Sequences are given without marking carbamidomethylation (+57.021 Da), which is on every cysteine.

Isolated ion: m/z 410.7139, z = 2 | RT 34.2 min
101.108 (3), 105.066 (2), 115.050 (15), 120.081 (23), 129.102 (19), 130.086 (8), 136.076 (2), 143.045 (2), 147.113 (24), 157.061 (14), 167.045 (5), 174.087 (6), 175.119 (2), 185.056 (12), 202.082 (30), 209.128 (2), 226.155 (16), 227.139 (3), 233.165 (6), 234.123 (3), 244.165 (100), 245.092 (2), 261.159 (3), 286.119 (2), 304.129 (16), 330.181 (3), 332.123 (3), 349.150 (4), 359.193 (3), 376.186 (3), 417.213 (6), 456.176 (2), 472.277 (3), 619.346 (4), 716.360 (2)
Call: SNFLDPK
Estimated confidence: 99%
Modified residues: none | Elemental formula: C37H57N9O12 | Calculated monoisotopic mass: 819.4127 Da | Precursor error: +0.7 ppm | Intensity explained: 78% | Backbone bonds with an ion: 5 of 6 | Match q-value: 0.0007 | Protein: Photosystem II extrinsic protein O (psbO, P11472) | Position in protein: 182-188 | Taxon: Synechococcus elongatus | Termini: one end was not made by the enzyme
Fragment ions: 101.11 (immonium K), 120.08 (immonium F), 129.10 (y1-H2O), 130.09 (y1-NH3), 147.11 (y1), 174.09 (a2), 185.06 (b2-NH3), 202.08 (b2), 226.16 (y2-H2O), 227.14 (y2-NH3), 233.17 (FL-CO internal), 244.17 (y2), 261.16 (FL internal), 332.12 (b3-NH3), 349.15 (b3), 359.19 (y3), 376.19 (FLD internal), 472.28 (y4), 619.35 (y5), 716.36 (y6-NH3)

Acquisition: Biological source: Synechococcus elongatus PCC 7942 = FACHB-805. The protein sample was treated with trypsin for digestion. Data were collected on Q Exactive.